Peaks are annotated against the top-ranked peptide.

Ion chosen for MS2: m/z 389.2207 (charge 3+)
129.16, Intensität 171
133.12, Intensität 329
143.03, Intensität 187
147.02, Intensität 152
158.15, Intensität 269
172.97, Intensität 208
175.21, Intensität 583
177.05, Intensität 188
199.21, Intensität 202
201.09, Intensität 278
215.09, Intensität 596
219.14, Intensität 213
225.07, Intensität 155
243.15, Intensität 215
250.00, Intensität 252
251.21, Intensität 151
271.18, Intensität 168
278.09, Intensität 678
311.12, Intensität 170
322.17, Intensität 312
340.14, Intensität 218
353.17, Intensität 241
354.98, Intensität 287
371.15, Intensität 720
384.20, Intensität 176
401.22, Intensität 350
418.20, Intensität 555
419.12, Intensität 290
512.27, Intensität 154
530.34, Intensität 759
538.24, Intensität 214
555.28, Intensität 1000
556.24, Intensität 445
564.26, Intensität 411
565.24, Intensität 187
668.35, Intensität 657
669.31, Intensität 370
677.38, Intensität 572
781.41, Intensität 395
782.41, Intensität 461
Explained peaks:
| m/z | ion |
|---|---|
| 175.21 | y_1 |
| 418.20 | y_3 |
| 555.28 | y_4 |
| 278.09 | y_4 2+ |
| 668.35 | y_5 |
| 781.41 | y_6 |
| 512.27 | y_8 2+ |
| 143.03 | b_2 |
| 250.00 | b_5 2+ |
| 158.15 | y_1-NH3 |
| 538.24 | y_4-NH3 |
| 556.24 | y_4 iso1 |
| 669.31 | y_5 iso1 |
Rank 1: AAELIIHGWR - 99%
Modified residues: none | Elemental formula: C54H84N16O13 | Precursor error: -0.1 ppm | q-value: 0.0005 | Species: Trichodesmium erythraeum | Order taken from the database: E3-L4, G8-W9

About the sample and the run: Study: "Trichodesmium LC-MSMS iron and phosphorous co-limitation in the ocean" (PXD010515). This one is from Trichodesmium erythraeum IMS101. Proteins were proteolysed with trypsin. Run on Orbitrap Fusion. Fragment m/z values are accurate only to about 0.5.